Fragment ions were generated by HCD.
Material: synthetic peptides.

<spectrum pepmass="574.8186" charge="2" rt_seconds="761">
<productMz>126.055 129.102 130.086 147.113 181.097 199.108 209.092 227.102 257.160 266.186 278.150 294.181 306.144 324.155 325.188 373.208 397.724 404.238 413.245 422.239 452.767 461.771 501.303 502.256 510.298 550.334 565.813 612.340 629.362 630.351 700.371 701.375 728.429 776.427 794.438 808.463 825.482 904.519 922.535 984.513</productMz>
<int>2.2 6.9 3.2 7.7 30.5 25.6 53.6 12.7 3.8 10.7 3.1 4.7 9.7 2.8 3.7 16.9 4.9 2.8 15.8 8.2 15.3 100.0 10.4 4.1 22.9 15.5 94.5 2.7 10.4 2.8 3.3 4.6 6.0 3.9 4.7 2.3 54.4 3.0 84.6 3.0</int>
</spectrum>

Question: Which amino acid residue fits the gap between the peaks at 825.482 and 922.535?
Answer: Observed 97.053, residue mass 97.053, matched to proline (P).

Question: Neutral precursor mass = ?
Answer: Subtract 1.00728 from the m/z and multiply the result by 2: 1147.623 Da.

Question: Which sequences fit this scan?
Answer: EPPPVQKPEK (0.99)

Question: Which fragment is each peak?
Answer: 129.102 [y1-H2O], 130.086 [y1-NH3], 147.113 [y1], 199.108 [a2], 209.092 [b2-H2O], 227.102 [b2], 257.160 [int. QK], 294.181 [int. PPV], 306.144 [b3-H2O], 324.155 [b3], 325.188 [int. PVQ], 373.208 [y3], 404.238 [y7-H2O++], 413.245 [y7++], 422.239 [int. PPVQ], 452.767 [y8-H2O++], 461.771 [y8++], 501.303 [y4], 510.298 [y9++], 550.334 [int. PPVQK], 565.813 [precursor-H2O++], 612.340 [y5-NH3], 629.362 [y5], 728.429 [y6], 776.427 [b7], 808.463 [y7-NH3], 825.482 [y7], 904.519 [y8-H2O], 922.535 [y8], 984.513 [b9-H2O]